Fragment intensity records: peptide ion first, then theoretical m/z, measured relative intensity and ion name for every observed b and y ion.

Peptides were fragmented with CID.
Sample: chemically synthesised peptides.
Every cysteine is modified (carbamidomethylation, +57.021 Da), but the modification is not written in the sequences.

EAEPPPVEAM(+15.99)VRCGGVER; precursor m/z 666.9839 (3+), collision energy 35
201.087;0.5 = b2
304.162;0.4 = y2
330.130;4.4 = b3
403.230;0.3 = y3
417.206;2.2 = y7^2
427.182;0.3 = b4
460.251;1.5 = y4
466.740;0.6 = y8^2
517.273;0.5 = y5
540.258;1.3 = y9^2
575.776;9.0 = y10^2
621.288;0.3 = b6
640.298;13.5 = y11^2
677.304;0.6 = y6
689.832;1.5 = y12^2
720.356;0.1 = b7
738.358;17.3 = y13^2
741.839;0.2 = b13^2
770.350;0.4 = b14^2
786.885;37.2 = y14^2
833.405;0.1 = y7
835.411;100.0 = y15^2
848.395;0.4 = b16^2
849.399;0.3 = b8
899.932;7.2 = y16^2
912.916;0.8 = b17^2
920.436;0.1 = b9
932.473;0.1 = y8
935.451;0.4 = y17^2
1150.546;0.1 = y10
1166.540;0.1 = b11

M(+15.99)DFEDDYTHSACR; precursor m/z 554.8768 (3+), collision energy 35
175.119;1.3 = y1
247.113;1.5 = y4^2
263.070;14.4 = b2
315.642;9.3 = y5^2
335.150;1.9 = y2
366.166;7.0 = y6^2
406.187;4.7 = y3
410.138;17.2 = b3
447.698;29.5 = y7^2
493.219;15.7 = y4
505.211;33.1 = y8^2
539.181;6.8 = b4
562.725;18.8 = y9^2
585.706;2.4 = b9^2
627.246;69.4 = y10^2
629.222;2.0 = b10^2
630.278;9.4 = y5
654.208;6.0 = b5
664.740;0.4 = b11^2
700.780;100.0 = y11^2
731.325;4.7 = y6
744.756;2.1 = b12^2
758.294;27.7 = y12^2
769.234;5.5 = b6
894.389;1.9 = y7
932.298;1.0 = b7
1009.416;0.5 = y8
1033.345;0.3 = b8
1124.443;0.2 = y9

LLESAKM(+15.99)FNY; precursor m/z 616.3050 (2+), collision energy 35
182.081;6.1 = y1
227.175;28.7 = b2
296.124;20.9 = y2
356.218;17.8 = b3
359.665;0.1 = y5^2
395.184;1.9 = y6^2
395.212;1.9 = b7^2
438.700;1.2 = y7^2
443.193;12.6 = y3
443.250;12.6 = b4
503.221;31.1 = y8^2
514.287;25.5 = b5
525.768;100.0 = b9^2
559.763;6.6 = y9^2
590.228;8.3 = y4
642.382;5.1 = b6
718.323;37.1 = y5
789.360;29.8 = y6
789.417;29.8 = b7
876.392;38.4 = y7
936.486;45.1 = b8
1005.435;53.5 = y8
1050.529;22.9 = b9
1118.519;1.7 = y9

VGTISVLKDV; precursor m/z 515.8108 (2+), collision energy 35
157.097;2.4 = b2
233.113;34.4 = y2
258.145;13.1 = b3
287.184;0.1 = y5^2
330.700;0.3 = y6^2
361.208;40.8 = y3
371.229;13.8 = b4
387.242;0.7 = y7^2
437.766;8.6 = y8^2
457.271;46.7 = b9^2
458.261;22.5 = b5
466.277;6.3 = y9^2
474.292;46.1 = y4
557.329;10.1 = b6
573.361;24.6 = y5
660.393;100.0 = y6
670.413;18.8 = b7
773.477;18.2 = y7
798.508;56.7 = b8
874.524;10.2 = y8
913.535;32.3 = b9
931.546;11.3 = y9

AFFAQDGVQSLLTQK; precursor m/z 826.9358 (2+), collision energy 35
275.171;4.8 = y2
366.181;21.9 = b3
376.219;59.3 = y3
409.243;5.6 = y7^2
437.218;17.7 = b4
487.287;0.6 = y9^2
489.303;44.7 = y4
544.801;0.7 = y10^2
565.277;15.3 = b5
602.387;20.1 = y5
644.349;13.9 = y12^2
680.304;28.9 = b6
689.419;71.8 = y6
717.883;72.3 = y13^2
737.325;5.7 = b7
791.417;8.9 = y14^2
817.478;100.0 = y7
836.394;16.8 = b8
916.546;15.1 = y8
964.452;30.2 = b9
973.568;81.8 = y9
1051.484;9.9 = b10
1088.595;83.8 = y10
1164.568;29.6 = b11
1216.653;44.1 = y11
1277.652;58.8 = b12
1287.690;29.3 = y12
1378.700;10.3 = b13
1434.759;4.8 = y13
1506.759;14.0 = b14

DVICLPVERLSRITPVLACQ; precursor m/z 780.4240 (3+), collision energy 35
215.103;0.1 = b2
307.107;9.4 = y2
328.187;0.8 = b3
378.144;5.3 = y3
488.217;0.8 = b4
491.228;5.3 = y4
529.295;0.1 = y9^2
590.297;0.1 = y5
598.329;0.1 = b10^2
601.301;1.2 = b5
629.353;0.1 = y11^2
641.845;0.6 = b11^2
687.349;14.3 = y6
698.354;0.2 = b6
707.403;0.2 = y12^2
719.895;6.2 = b12^2
771.925;0.2 = y13^2
776.437;0.1 = b13^2
788.397;1.5 = y7
797.423;0.2 = b7
821.459;0.1 = y14^2
826.961;42.6 = b14^2
869.985;10.0 = y15^2
875.488;0.4 = b15^2
901.481;0.7 = y8
925.022;39.0 = b16^2
926.465;13.4 = b8
926.527;13.4 = y16^2
981.564;66.2 = b17^2
1006.543;15.9 = y17^2
1017.082;100.0 = b18^2
1057.582;0.3 = y9
1063.085;9.1 = y18^2
1082.566;0.1 = b9
1097.098;68.2 = b19^2
1144.614;0.1 = y10
1195.650;0.1 = b10
1282.682;0.1 = b11
1413.799;0.1 = y12

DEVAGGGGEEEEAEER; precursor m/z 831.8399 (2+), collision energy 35
245.077;7.3 = b2
304.162;12.9 = y2
344.145;20.6 = b3
415.182;18.3 = b4
433.204;17.7 = y3
472.204;7.1 = b5
504.241;22.4 = y4
510.709;2.9 = y8^2
529.225;8.5 = b6
539.220;0.6 = y9^2
567.731;2.4 = y10^2
586.247;15.8 = b7
596.242;6.0 = y11^2
624.752;11.9 = y12^2
633.284;20.7 = y5
643.268;7.8 = b8
660.271;80.4 = y13^2
709.805;85.4 = y14^2
762.326;21.3 = y6
772.311;21.8 = b9
774.326;12.3 = y15^2
891.369;41.2 = y7
901.353;13.0 = b10
1020.412;13.7 = y8
1030.396;15.6 = b11
1077.433;34.4 = y9
1134.455;44.0 = y10
1159.439;19.4 = b12
1191.476;61.3 = y11
1230.476;22.6 = b13
1248.497;100.0 = y12
1319.535;47.5 = y13
1359.518;14.5 = b14
1418.603;3.6 = y14
1488.561;11.1 = b15

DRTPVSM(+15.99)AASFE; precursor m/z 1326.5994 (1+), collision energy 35
373.183;0.3 = b3
382.161;0.1 = y3
453.198;0.1 = y4
470.236;0.1 = b4
524.235;0.2 = y5
569.304;1.1 = b5
656.336;1.4 = b6
671.271;0.4 = y6
758.303;0.6 = y7
803.372;1.0 = b7
857.371;0.6 = y8
874.409;0.7 = b8
945.446;0.9 = b9
954.424;2.5 = y9
1032.478;1.4 = b10
1055.471;2.1 = y10
1179.546;9.2 = b11
1211.573;100.0 = y11

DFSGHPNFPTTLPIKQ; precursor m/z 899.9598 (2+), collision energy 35
263.103;0.1 = b2
275.171;7.1 = y2
350.135;0.2 = b3
388.255;0.7 = y3
407.156;0.6 = b4
449.274;0.5 = y8^2
451.693;0.2 = b8^2
485.308;49.7 = y4
500.220;0.7 = b9^2
544.215;33.6 = b5
550.743;0.1 = b10^2
579.830;0.4 = y10^2
598.392;6.9 = y5
601.267;1.1 = b11^2
628.356;2.4 = y11^2
641.268;3.2 = b6
657.809;4.2 = b12^2
696.885;9.1 = y12^2
699.440;3.6 = y6
706.336;6.4 = b13^2
725.396;7.7 = y13^2
755.311;6.8 = b7
762.878;2.1 = b14^2
768.912;13.8 = y14^2
800.488;1.9 = y7
826.925;2.2 = b15^2
842.446;38.5 = y15^2
897.540;0.1 = y8
902.379;2.5 = b8
999.432;1.4 = b9
1044.609;5.7 = y9
1100.480;4.5 = b10
1158.652;4.6 = y10
1201.527;8.0 = b11
1255.704;100.0 = y11
1314.611;94.0 = b12
1392.763;1.3 = y12
1411.664;1.0 = b13
1449.785;1.0 = y13
1524.748;27.8 = b14
1536.817;0.5 = y14
1652.843;3.5 = b15
1683.885;0.1 = y15

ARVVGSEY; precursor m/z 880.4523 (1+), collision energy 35
311.124;2.0 = y2
327.214;4.9 = b3
398.156;4.9 = y3
426.282;6.8 = b4
455.177;3.5 = y4
483.304;3.9 = b5
554.246;8.7 = y5
570.336;12.2 = b6
653.314;8.2 = y6
699.378;100.0 = b7
809.415;3.2 = y7

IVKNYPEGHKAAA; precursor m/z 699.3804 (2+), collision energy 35
213.160;2.1 = b2
360.224;9.1 = y4
451.243;2.8 = b8^2
455.298;10.7 = b4
472.235;9.4 = y9^2
497.283;3.5 = y5
554.305;4.8 = y6
583.819;31.4 = b10^2
593.304;99.0 = y11^2
618.361;23.6 = b5
619.338;51.6 = b11^2
654.857;100.0 = b12^2
780.400;82.6 = y8
844.456;5.8 = b7
901.478;1.8 = b8
943.463;16.3 = y9
1038.537;8.4 = b9
1057.506;35.2 = y10
1185.601;14.9 = y11

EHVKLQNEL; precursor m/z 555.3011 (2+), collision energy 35
261.145;5.8 = y2
267.109;39.1 = b2
304.182;0.1 = b5^2
366.177;42.5 = b3
368.211;1.3 = b6^2
375.187;33.7 = y3
422.250;0.9 = y7^2
425.233;9.1 = b7^2
489.754;100.0 = b8^2
490.780;36.8 = y8^2
494.272;5.8 = b4
503.246;13.9 = y4
607.356;7.1 = b5
616.330;20.2 = y5
735.415;26.5 = b6
744.425;90.1 = y6
843.493;79.2 = y7
849.458;10.5 = b7
978.500;3.4 = b8
980.552;0.2 = y8